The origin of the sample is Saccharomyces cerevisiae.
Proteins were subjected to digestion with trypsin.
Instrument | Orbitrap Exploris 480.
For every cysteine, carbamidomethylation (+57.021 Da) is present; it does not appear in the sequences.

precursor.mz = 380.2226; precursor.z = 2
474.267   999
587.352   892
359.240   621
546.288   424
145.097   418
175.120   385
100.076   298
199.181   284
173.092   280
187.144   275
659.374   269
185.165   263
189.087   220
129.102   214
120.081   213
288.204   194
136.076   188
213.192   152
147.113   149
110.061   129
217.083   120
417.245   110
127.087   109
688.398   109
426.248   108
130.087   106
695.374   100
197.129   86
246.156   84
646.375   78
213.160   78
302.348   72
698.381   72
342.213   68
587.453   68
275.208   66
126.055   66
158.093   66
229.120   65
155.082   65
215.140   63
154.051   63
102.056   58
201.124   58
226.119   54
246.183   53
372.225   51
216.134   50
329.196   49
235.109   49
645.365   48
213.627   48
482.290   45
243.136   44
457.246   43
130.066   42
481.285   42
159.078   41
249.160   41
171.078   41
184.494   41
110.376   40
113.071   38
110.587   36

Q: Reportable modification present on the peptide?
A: No, nothing to report.

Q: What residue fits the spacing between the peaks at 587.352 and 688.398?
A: Difference 101.046, in line with threonine (T) (residue mass 101.048).

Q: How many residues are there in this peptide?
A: Length: 7 residues.

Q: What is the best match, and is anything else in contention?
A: ATLDLAR, probability 0.99

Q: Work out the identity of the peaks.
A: 175.120 [y1], 246.156 [y2], 359.240 [y3], 474.267 [y4], 587.352 [y5], 688.398 [y6], 173.092 [b2], 158.093 [y1-NH3], 342.213 [y3-NH3], 155.082 [b2-H2O], 145.097 [a2], 187.144 [TL-CO internal], 197.129 [TL-H2O internal], 201.124 [LD-CO internal], 215.140 [TL internal], 229.120 [LD internal]

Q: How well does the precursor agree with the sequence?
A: By calculation the m/z is 380.2216, which means an error of +2.6 ppm.

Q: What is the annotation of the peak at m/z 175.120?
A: Ion: y1. m/z: 175.120. Corresponds to the last residue (R), charge 1+.

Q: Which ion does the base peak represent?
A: mz=474.267; ion=y4; description=the last 4 residues (DLAR), charge 1+